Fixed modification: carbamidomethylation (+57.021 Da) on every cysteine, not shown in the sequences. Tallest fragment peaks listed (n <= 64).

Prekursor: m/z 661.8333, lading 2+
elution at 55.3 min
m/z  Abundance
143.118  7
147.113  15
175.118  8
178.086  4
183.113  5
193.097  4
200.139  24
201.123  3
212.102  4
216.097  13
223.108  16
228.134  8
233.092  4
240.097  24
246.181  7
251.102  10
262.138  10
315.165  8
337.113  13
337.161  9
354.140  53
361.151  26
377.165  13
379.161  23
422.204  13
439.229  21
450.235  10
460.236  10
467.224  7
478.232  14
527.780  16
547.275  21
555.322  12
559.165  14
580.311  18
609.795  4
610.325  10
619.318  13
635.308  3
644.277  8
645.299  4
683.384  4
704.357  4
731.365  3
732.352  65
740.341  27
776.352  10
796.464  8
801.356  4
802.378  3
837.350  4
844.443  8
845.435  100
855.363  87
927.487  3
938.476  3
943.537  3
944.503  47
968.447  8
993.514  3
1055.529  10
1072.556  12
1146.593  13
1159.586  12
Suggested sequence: YSQVLANGLDN[Deamidated]K
Confidence: 99%
PTMs: deamidation on N11 | Precursor error: +0.5 ppm | Backbone bonds with an ion: 9 of 11 | Source protein: Small ribosomal subunit protein uS13 (RPS18, P62269) | Neutral mass: 1321.652 Da | Order not fixed by the main ion series: A6-N7, G8-L9
Marked peaks: 147.113 y1 | 200.139 int(QV-CO) | 216.097 int(SQ) | 223.108 a2 | 228.134 int(QV) | 233.092 b2-H2O | 251.102 b2 | 262.138 y2 | 315.165 int(SQV) | 361.151 b3-H2O | 377.165 y3 | 379.161 b3 | 450.235 a4 | 478.232 b4 | 527.780 y10-H2O^2 | 547.275 y5 | 580.311 y11^2 | 644.277 y6-NH3 | 732.352 y7 | 845.435 y8 | 927.487 y9-NH3 | 944.503 y9 | 1055.529 y10-NH3 | 1072.556 y10 | 1159.586 y11

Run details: The sample derives from Homo sapiens. The sample: strain: NB4; material: cells; medium: RPMI-1640; method: label-free nanoLC-MS/MS, Q Exactive, Top10 HCD. Peptides were generated by digestion with trypsin. The experiment used HCD for fragmentation.